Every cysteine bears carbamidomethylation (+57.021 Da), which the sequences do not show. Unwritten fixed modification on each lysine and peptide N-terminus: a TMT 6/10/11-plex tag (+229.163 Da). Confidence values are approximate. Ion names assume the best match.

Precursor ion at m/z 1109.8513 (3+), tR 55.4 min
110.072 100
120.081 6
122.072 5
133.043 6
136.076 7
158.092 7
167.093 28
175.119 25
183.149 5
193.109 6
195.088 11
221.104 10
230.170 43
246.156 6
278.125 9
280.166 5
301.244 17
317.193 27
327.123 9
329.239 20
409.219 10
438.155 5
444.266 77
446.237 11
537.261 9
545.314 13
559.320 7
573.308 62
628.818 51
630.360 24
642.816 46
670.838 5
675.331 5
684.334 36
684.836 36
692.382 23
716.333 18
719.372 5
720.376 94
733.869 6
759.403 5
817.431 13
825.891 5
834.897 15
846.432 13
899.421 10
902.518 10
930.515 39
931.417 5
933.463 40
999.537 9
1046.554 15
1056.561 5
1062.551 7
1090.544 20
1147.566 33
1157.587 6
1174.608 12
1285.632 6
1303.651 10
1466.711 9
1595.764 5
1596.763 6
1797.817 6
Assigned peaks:
H immonium: 110.07
F immonium: 120.08
C(cam) immonium: 133.04
Y immonium: 136.08
y1-NH3: 158.09
internal-GH-CO: 167.09
y1: 175.12
internal-GH: 195.09
whole tag: 230.17
y2: 246.16
y5++: 280.17
a1: 301.24
y3: 317.19
b1: 329.24
b2: 444.27
y4: 446.24
a3: 545.31
y5: 559.32
b3: 573.31
y6: 630.36
b9++: 642.82
a4: 692.38
b10++: 716.33
b4: 720.38
y7: 759.40
b5: 817.43
y8: 846.43
a6: 902.52
b6: 930.52
b14++: 931.42
y9: 933.46
y10: 1046.55
a7: 1062.55
b7: 1090.54
b8: 1147.57
y11-NH3: 1157.59
y11: 1174.61
y12-H2O: 1285.63
y12: 1303.65
y13: 1466.71
y14: 1595.76
y14 isotope: 1596.76
y16: 1797.82
Call: VDEFPLCGHM(ox)VSDEYEQLSSEALEAAR
Match probability: 99%
Molecular formula: C139[13C]4H220N35[15N]O51S2
Monoisotopic mass: 3326.5274 Da
Precursor mass error: +1.4 ppm
Share of listed intensity explained: 79%
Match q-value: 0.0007
Precursor neutral mass: 3326.532 Da
Order not fixed by the main ion series: S12-D13

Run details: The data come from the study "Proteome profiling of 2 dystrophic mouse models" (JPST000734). Sampled organism(s): Mus musculus. Experimental condition: strain: C57BL/6 background; material: tibialis anterior muscle; health: mixed: healthy and Duchenne muscular dystrophy models; multiplexed genotypes: wild type, mdx, mdx52 (3 mice each); fraction: IEF fraction 17. Digested with trypsin. The fragmentation method was HCD, and the measurements were made on Q Exactive.